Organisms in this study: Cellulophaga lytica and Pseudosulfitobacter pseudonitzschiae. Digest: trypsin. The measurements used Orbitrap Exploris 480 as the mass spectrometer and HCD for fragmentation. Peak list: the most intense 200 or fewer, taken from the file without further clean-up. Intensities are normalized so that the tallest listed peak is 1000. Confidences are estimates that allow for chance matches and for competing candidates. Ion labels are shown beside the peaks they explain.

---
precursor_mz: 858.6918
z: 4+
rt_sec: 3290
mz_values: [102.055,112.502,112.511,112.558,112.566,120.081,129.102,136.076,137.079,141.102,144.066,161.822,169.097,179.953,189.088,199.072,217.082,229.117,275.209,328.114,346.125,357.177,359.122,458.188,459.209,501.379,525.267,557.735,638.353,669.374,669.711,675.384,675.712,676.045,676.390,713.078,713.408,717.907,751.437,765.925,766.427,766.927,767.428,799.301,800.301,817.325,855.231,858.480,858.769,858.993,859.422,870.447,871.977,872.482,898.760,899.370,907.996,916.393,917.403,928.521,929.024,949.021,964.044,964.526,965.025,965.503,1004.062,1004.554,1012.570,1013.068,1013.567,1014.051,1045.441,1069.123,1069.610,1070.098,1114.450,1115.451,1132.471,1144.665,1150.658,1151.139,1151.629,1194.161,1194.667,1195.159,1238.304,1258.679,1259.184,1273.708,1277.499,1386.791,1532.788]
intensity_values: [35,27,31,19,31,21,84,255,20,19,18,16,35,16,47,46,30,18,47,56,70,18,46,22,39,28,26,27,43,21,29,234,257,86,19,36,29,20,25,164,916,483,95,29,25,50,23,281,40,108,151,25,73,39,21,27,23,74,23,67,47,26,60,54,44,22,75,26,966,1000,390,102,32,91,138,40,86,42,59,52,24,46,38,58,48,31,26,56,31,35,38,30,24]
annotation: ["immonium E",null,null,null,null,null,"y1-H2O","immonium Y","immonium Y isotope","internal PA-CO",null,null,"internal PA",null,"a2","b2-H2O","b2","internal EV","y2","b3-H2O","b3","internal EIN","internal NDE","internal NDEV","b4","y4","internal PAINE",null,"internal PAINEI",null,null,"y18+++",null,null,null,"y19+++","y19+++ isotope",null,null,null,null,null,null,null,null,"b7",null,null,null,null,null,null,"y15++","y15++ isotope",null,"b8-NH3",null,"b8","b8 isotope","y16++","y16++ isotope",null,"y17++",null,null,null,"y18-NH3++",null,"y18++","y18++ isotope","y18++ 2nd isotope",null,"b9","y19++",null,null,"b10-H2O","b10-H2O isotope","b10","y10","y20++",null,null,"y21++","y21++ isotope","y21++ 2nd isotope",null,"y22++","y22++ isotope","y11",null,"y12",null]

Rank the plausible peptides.
DTEINDEVESYLPAINEILEGVDKEDLIKK (secure, 99%)

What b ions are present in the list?
b2, b3, b4, b7, b8, b9 and b10.

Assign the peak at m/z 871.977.
Identity of m/z 871.977: y15++ - the last 15 residues (NEILEGVDKEDLIKK), charge 2+.

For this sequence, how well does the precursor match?
From the calculated m/z, 858.6883, an error of +4.0 ppm follows.